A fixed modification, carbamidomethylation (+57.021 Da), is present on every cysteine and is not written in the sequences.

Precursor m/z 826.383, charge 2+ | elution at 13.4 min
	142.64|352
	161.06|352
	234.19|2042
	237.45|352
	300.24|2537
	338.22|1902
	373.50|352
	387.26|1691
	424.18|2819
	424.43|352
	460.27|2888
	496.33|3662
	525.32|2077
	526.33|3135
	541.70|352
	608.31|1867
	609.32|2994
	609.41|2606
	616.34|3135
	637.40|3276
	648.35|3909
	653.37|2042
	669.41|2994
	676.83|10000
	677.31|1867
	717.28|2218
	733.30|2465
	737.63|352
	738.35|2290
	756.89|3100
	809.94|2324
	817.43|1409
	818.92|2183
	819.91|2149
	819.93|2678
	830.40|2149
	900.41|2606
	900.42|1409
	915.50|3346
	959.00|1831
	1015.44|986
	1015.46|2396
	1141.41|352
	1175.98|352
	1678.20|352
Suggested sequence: SLVSHIDYETNDMK, 65%
Fragment matches:
	142.64|352 = ?
	161.06|352 = ?
	234.19|2042 = ?
	237.45|352 = ?
	300.24|2537 = b3
	338.22|1902 = ?
	373.50|352 = ?
	387.26|1691 = b4
	424.18|2819 = ?
	424.43|352 = ?
	460.27|2888 = ?
	496.33|3662 = a5
	525.32|2077 = ?
	526.33|3135 = ?
	541.70|352 = ?
	608.31|1867 = y5
	609.32|2994 = a6
	609.41|2606 = ?
	616.34|3135 = ?
	637.40|3276 = b6
	648.35|3909 = ?
	653.37|2042 = ?
	669.41|2994 = ?
	676.83|10000 = y11^2
	677.31|1867 = ?
	717.28|2218 = ?
	733.30|2465 = ?
	737.63|352 = ?
	738.35|2290 = ?
	756.89|3100 = ?
	809.94|2324 = ?
	817.43|1409 = precursor-H2O^2
	818.92|2183 = ?
	819.91|2149 = ?
	819.93|2678 = ?
	830.40|2149 = ?
	900.41|2606 = y7
	900.42|1409 = ?
	915.50|3346 = b8
	959.00|1831 = ?
	1015.44|986 = ?
	1015.46|2396 = y8
	1141.41|352 = ?
	1175.98|352 = ?
	1678.20|352 = ?

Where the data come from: In terms of species, the sample is from Saccharomyces cerevisiae. Sample conditions: strain: BY4741; material: isolated vacuoles; genotype: vps35 deletion; time: stationary phase. Cleavage enzyme: trypsin. Fragment tolerance: 0.5 m/z.